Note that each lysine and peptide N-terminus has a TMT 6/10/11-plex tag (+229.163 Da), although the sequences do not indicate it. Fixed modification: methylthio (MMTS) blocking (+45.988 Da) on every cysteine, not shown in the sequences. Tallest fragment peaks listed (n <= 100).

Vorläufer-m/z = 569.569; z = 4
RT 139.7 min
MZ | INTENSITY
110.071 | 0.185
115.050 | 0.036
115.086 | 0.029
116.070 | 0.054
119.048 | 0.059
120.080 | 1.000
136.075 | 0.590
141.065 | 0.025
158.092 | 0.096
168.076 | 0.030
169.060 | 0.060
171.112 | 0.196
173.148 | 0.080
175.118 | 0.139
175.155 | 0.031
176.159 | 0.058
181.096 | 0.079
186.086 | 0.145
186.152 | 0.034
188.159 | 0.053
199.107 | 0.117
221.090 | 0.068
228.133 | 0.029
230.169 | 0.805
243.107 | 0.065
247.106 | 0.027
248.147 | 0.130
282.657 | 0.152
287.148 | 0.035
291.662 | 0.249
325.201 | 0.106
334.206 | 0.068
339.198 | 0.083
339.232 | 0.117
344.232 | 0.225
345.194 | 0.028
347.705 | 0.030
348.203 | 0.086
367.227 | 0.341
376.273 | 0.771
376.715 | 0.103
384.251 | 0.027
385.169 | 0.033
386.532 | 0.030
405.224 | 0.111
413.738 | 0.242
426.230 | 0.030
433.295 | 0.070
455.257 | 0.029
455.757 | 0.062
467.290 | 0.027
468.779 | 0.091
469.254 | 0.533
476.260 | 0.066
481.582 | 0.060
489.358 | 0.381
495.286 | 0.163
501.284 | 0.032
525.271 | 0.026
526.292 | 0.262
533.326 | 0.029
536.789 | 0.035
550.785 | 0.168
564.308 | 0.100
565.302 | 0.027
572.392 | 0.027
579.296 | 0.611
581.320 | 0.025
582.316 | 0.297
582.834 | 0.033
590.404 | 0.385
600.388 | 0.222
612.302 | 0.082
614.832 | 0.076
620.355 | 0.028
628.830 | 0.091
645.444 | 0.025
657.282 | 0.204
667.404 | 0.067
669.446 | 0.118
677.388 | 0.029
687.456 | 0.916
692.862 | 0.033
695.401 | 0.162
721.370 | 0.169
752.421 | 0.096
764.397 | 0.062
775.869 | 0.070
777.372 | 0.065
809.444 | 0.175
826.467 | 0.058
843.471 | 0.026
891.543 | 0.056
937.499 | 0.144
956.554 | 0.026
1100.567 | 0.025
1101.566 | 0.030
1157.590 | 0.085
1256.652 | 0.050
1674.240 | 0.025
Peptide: HQSLGGQYGVQGFPTIK (0.99)
Modifications: only the fixed ones; Calculated mass: 2274.2526 Da; Intensity explained: 77%
Peak assignments: [(110.071, "imm(H)"), (115.050, "internal GG"), (120.080, "imm(F)"), (136.075, "imm(Y)"), (158.092, "internal GQ-CO"), (171.112, "internal LG"), (181.096, "internal PT-H2O"), (186.086, "internal GQ"), (199.107, "internal PT"), (221.090, "internal YG"), (228.133, "internal VQ"), (230.169, "whole tag"), (243.107, "internal GGQ"), (248.147, "b2++"), (282.657, "b3-H2O++"), (291.662, "b3++"), (339.198, "b4-H2O++"), (339.232, "a1+"), (344.232, "y4++"), (348.203, "b4++"), (367.227, "b1+"), (376.273, "y1+"), (376.715, "b5++"), (405.224, "b6++"), (467.290, "a2+"), (469.254, "b7++"), (489.358, "y2+"), (495.286, "b2+"), (550.785, "b8++"), (564.308, "b3-H2O+"), (572.392, "y3-H2O+"), (579.296, "b9++"), (582.316, "b3+"), (590.404, "y3+"), (628.830, "b10++"), (667.404, "a4+"), (669.446, "y4-H2O+"), (677.388, "b4-H2O+"), (687.456, "y4+"), (692.862, "b11++"), (695.401, "b4+"), (721.370, "b12++"), (752.421, "b5+"), (809.444, "b6+"), (891.543, "y6+"), (937.499, "b7+"), (1100.567, "b8+"), (1101.566, "b8+ isotope"), (1157.590, "b9+"), (1256.652, "b10+")]

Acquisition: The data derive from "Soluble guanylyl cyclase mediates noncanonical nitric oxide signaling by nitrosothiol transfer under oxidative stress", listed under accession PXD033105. The study's record names Mus musculus and Rattus norvegicus. The study asks how soluble guanylyl cyclase (GC1) alpha subunit transfers nitrosothiols to other proteins (transnitrosation) under oxidative stress, including to oxidized thioredoxin 1 and RhoA. Cysteine S-nitrosation targets were identified by TMT-labelled quantitative proteomics with biotin-switch enrichment of modified peptides. Digestion enzyme: trypsin. The mass spectrometer used for acquisition was Q Exactive HF.